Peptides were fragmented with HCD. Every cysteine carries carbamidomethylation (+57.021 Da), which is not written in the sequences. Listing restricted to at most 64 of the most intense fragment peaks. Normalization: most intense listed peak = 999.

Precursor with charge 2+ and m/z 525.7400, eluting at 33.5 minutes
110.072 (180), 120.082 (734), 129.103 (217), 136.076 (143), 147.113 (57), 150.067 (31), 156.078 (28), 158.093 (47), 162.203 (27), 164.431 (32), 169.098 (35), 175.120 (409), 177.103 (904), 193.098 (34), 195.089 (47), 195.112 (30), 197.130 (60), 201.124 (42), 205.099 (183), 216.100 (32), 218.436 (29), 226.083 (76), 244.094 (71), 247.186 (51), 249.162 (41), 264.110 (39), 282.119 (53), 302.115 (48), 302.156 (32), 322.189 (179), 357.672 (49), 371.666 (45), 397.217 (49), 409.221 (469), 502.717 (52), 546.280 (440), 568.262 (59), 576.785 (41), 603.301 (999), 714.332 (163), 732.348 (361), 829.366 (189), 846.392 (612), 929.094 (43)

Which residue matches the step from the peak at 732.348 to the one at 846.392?
The residue mass of asparagine (N) is 114.043, which matches the gap of 114.044.

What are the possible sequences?
GFNEGHSFR [fairly high, 90%]

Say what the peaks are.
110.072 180 imm. H
120.082 734 imm. F
129.103 217 unassigned
136.076 143 unassigned
147.113 57 unassigned
150.067 31 unassigned
156.078 28 unassigned
158.093 47 y1-NH3+
162.203 27 unassigned
164.431 32 unassigned
169.098 35 unassigned
175.120 409 y1+
177.103 904 a2+
193.098 34 unassigned
195.089 47 internal GH
195.112 30 unassigned
197.130 60 unassigned
201.124 42 unassigned
205.099 183 b2+
216.100 32 internal NE-CO
218.436 29 unassigned
226.083 76 internal NE-H2O
244.094 71 internal NE
247.186 51 unassigned
249.162 41 unassigned
264.110 39 internal GHS-H2O
282.119 53 internal GHS
302.115 48 b3-NH3+
302.156 32 y5++
322.189 179 y2+
357.672 49 y6-H2O++
371.666 45 unassigned
397.217 49 unassigned
409.221 469 y3+
502.717 52 unassigned
546.280 440 y4+
568.262 59 unassigned
576.785 41 unassigned
603.301 999 y5+
714.332 163 y6-H2O+
732.348 361 y6+
829.366 189 y7-NH3+
846.392 612 y7+
929.094 43 unassigned